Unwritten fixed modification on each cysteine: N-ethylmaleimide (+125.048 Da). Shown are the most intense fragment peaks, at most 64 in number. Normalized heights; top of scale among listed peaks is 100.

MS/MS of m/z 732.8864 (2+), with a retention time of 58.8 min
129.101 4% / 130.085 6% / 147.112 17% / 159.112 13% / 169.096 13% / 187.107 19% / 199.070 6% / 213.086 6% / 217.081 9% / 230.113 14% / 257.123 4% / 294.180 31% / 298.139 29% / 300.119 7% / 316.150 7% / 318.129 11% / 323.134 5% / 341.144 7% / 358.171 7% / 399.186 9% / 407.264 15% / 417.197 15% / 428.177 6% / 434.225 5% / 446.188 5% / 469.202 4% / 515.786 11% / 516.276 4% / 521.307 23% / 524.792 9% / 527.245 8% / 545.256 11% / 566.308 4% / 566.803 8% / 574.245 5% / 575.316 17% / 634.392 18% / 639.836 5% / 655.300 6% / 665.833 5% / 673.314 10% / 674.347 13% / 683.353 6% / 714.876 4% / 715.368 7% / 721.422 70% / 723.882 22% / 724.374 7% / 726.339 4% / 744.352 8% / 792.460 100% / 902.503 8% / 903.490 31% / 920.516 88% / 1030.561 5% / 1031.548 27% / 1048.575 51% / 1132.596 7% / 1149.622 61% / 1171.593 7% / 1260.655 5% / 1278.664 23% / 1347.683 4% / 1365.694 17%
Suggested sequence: VSETQQASLNLFK 0.99
Error: -2.6 ppm | Bond coverage: 12 of 12 | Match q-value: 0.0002 | Precursor neutral mass: 1463.758 Da
Explained peaks:
792.46: y7
920.52: y8
721.42: y6
1149.62: y10
1048.58: y9
294.18: y2
903.49: y8-17
298.14: b3-18
1031.55: y9-17
1278.66: y11
521.31: y4
723.88: precursor-18^2
187.11: b2
634.39: y5
147.11: y1
1365.69: y12
575.32: y10^2
407.26: y3
417.20: b4
230.11: int(TQ)
169.10: b2-18
159.11: a2
674.35: y12-18^2
515.79: y9-18^2
318.13: int(SET)
545.26: b5
673.31: b6
399.19: b4-18
217.08: int(SE)
524.79: y9^2
527.25: b5-18
744.35: b7
566.80: y10-17^2
902.50: y8-18
316.15: b3
724.37: precursor-17^2
1171.59: b11
300.12: int(SET-18)
1132.60: y10-17
358.17: int(TQQ)
683.35: y12^2
655.30: b6-18
130.09: y1-17
199.07: int(SE-18)
446.19: int(SETQ)
1030.56: y9-18
639.84: y11^2
1260.66: y11-18
129.10: y1-18
566.31: y10-18^2
1347.68: y12-18
516.28: y9-17^2
257.12: int(QQ)
726.34: b7-18

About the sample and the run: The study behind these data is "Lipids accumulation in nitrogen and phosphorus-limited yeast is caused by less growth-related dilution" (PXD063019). The study covers Yarrowia lipolytica and Rhodotorula toruloides. Recorded for this sample: strain: IFO0880; material: cells; method: label-free data-dependent acquisition, Orbitrap Fusion Lumos. Enzyme: trypsin. Which fragmentation method? HCD.